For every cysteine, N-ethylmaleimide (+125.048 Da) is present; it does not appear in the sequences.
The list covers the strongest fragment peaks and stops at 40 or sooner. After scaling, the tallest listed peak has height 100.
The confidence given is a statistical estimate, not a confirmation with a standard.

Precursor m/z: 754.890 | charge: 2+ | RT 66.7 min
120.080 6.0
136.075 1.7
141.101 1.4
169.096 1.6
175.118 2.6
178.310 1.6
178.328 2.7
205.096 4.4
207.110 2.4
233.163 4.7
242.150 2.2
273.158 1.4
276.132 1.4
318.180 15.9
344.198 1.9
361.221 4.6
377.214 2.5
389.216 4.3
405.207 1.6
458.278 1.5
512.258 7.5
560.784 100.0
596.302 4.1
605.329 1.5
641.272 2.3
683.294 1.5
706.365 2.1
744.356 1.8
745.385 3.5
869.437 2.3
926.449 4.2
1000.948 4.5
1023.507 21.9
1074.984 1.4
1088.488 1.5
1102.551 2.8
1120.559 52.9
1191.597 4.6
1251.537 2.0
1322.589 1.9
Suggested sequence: FGLAPPGYTLDTTR
Conf.: almost certain, 99%
Chemical formula: C69H105N17O21
Calculated mass: 1507.7671 Da
Intensity explained: 86%
Precursor neutral mass: 1507.765 Da
Order not fixed by the main ion series: F1-G2, L10-D11
Fragment ions:
120.080 6.0 = immonium F
136.075 1.7 = immonium Y
141.101 1.4 = int AP-CO
169.096 1.6 = int AP
175.118 2.6 = y1
178.310 1.6 = ?
178.328 2.7 = ?
205.096 4.4 = b2
207.110 2.4 = ?
233.163 4.7 = ?
242.150 2.2 = int GLA
273.158 1.4 = ?
276.132 1.4 = ?
318.180 15.9 = b3
344.198 1.9 = ?
361.221 4.6 = a4
377.214 2.5 = y3
389.216 4.3 = b4
405.207 1.6 = ?
458.278 1.5 = ?
512.258 7.5 = y9++
560.784 100.0 = y10++
596.302 4.1 = y11++
605.329 1.5 = y5
641.272 2.3 = ?
683.294 1.5 = ?
706.365 2.1 = y6
744.356 1.8 = ?
745.385 3.5 = ?
869.437 2.3 = y7
926.449 4.2 = y8
1000.948 4.5 = ?
1023.507 21.9 = y9
1074.984 1.4 = ?
1088.488 1.5 = ?
1102.551 2.8 = y10-H2O
1120.559 52.9 = y10
1191.597 4.6 = y11
1251.537 2.0 = ?
1322.589 1.9 = ?

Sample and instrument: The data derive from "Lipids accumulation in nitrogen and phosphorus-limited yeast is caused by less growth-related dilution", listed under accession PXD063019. The study covers Yarrowia lipolytica and Rhodotorula toruloides. Conditions of this sample: strain: IFO0880; material: cells; method: label-free data-dependent acquisition, Orbitrap Fusion Lumos. The protease here was trypsin. Acquired with HCD fragmentation.